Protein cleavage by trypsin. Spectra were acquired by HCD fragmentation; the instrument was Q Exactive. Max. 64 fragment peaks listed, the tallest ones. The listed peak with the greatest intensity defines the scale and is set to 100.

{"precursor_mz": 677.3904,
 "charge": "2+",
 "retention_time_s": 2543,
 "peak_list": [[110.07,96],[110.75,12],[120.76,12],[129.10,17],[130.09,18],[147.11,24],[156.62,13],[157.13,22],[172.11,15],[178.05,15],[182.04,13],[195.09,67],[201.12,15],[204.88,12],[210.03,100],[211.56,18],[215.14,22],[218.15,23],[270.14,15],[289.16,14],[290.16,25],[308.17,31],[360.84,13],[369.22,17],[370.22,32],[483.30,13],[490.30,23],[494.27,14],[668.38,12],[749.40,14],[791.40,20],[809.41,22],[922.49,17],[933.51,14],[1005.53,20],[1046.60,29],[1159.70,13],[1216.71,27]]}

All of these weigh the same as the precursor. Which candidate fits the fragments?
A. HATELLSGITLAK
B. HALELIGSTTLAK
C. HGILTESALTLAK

HGILTESALTLAK, choice C.

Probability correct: 99%
Peak labels: 147.11 y1, 218.15 y2, 933.51 y9, 1046.60 y10, 1159.70 y11, 1216.71 y12, 195.09 b2, 308.17 b3, 809.41 b8, 922.49 b9, 129.10 y1-H2O, 130.09 y1-NH3, 201.12 y2-NH3, 290.16 b3-H2O, 791.40 b8-H2O, 1005.53 b10-H2O, 668.38 precursor-H2O^2, 215.14 int(LT), 110.07 imm H